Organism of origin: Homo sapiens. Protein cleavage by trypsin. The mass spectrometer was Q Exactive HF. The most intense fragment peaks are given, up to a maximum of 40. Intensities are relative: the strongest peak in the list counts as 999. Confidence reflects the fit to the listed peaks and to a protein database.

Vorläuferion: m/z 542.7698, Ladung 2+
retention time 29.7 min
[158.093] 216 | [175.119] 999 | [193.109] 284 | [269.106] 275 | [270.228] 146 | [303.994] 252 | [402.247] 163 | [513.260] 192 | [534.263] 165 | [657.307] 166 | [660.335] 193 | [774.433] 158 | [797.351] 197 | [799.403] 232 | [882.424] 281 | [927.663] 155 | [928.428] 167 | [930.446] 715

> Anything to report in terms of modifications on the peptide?
Modifications to report: none.

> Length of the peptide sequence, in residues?
8 residues.

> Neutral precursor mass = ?
Subtract 1.00728 from the m/z and multiply the result by 2: 1083.525 Da.

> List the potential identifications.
{"HMREENLR": "confident, 99%"}

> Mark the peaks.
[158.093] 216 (y1-NH3+) | [175.119] 999 (y1+) | [193.109] 284 (none) | [269.106] 275 (b2+) | [270.228] 146 (none) | [303.994] 252 (none) | [402.247] 163 (y3+) | [513.260] 192 (none) | [534.263] 165 (precursor-NH3++) | [657.307] 166 (none) | [660.335] 193 (y5+) | [774.433] 158 (none) | [797.351] 197 (b6+) | [799.403] 232 (y6-NH3+) | [882.424] 281 (none) | [927.663] 155 (none) | [928.428] 167 (none) | [930.446] 715 (y7-NH3+)

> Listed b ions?
b2 and b6.

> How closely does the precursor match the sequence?
Error in ppm: +0.6 (calculated m/z 542.7695).